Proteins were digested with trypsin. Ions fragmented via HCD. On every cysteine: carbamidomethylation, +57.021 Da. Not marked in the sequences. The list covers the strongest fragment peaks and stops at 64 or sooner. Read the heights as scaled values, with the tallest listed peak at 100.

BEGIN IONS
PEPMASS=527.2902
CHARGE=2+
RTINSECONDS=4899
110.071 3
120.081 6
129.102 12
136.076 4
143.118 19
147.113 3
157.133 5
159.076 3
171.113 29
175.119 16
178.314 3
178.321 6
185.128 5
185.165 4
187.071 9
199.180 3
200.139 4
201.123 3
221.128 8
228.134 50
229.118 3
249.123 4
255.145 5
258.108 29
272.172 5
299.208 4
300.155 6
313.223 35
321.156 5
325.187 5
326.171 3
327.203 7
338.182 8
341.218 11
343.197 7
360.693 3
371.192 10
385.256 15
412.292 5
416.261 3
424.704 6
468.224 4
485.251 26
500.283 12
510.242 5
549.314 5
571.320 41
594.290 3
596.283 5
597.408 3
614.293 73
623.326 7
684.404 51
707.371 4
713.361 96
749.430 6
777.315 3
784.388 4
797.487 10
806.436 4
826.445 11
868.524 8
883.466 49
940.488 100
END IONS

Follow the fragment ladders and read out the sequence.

Given a precursor m/z of 527.2902 and a charge of 2+, the neutral mass equals 1052.566 Da.

Reading the y ions from the C-terminus, with water plus a proton (19.018) as the start:
y1 175.119: +156.101 = R
y2 338.182: +163.063 = Y
y3 485.251: +147.069 = F
y4 614.293: +129.042 = E
y5 713.361: +99.068 = V
y6 826.445: +113.084 = L/I
y7 883.466: +57.021 = G
y8 940.488: +57.022 = G
From the last y ion to the whole peptide (MH+): 113.09 = L/I

For the b series, read from the N-terminus and start from a proton (1.007):
b2 171.113: +170.106 = possibly A + V, or G + L/I (order not shown)
b3 228.134: +57.021 = G
b4 341.218: +113.084 = L/I

Peptide matched to the spectrum: LGGLVEFYR, computed mass 1052.565 Da. Caveat: nothing in these steps tells L from I.

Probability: 0.99
Peak identities: 120.081 [imm(F)], 136.076 [imm(Y)], 143.118 [a2], 171.113 [b2], 175.119 [y1], 200.139 [a3], 201.123 [VE-CO internal], 228.134 [b3], 229.118 [VE internal], 313.223 [a4], 321.156 [y2-NH3], 327.203 [GGLV internal], 338.182 [y2], 341.218 [b4], 468.224 [y3-NH3], 485.251 [y3], 596.283 [y4-H2O], 614.293 [y4], 713.361 [y5], 826.445 [y6], 883.466 [y7], 940.488 [y8]